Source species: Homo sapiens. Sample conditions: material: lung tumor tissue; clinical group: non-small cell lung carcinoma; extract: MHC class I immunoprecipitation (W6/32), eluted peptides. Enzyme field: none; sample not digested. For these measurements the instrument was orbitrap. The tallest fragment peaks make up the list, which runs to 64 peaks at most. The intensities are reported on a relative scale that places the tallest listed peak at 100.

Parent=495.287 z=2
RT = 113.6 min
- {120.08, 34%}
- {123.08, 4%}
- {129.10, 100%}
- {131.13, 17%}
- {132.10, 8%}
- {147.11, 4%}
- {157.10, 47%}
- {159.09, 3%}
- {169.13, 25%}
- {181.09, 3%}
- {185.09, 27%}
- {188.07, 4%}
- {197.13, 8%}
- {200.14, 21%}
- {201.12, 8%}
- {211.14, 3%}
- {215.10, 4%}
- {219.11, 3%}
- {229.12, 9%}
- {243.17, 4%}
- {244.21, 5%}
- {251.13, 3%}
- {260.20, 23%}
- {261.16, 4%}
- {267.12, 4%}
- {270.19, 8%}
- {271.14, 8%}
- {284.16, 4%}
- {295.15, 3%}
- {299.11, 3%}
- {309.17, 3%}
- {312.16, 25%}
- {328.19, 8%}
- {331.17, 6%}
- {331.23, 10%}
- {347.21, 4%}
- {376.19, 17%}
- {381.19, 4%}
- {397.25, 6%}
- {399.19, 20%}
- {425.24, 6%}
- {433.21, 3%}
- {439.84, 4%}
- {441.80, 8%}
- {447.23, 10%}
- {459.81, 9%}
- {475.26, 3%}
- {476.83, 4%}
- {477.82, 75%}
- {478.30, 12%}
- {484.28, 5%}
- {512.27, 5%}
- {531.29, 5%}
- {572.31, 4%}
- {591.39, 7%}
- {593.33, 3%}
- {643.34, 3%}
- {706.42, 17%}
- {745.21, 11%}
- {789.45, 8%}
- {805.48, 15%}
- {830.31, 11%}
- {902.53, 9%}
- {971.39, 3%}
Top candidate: SPVDIFAKI
Reliability: 0.99
Mods: none
Elemental formula: C47H76N10O13
Bonds covered: 8 of 8
Neutral mass: 988.559 Da
Stretches of unproven order: none
Identified fragments:
120.08	imm F
132.10	y1
157.10	a2
185.09	b2
243.17	y2-17
260.20	y2
284.16	b3
312.16	int(PVD)
328.19	int(VDI)
331.23	y3
347.21	int(FAK)
376.19	int(DIF)
399.19	b4
425.24	int(PVDI)
447.23	int(DIFA)
475.26	int(VDIF)
478.30	y4
484.28	a5
512.27	b5
572.31	int(PVDIF)
591.39	y5
643.34	int(PVDIFA)
706.42	y6
805.48	y7
902.53	y8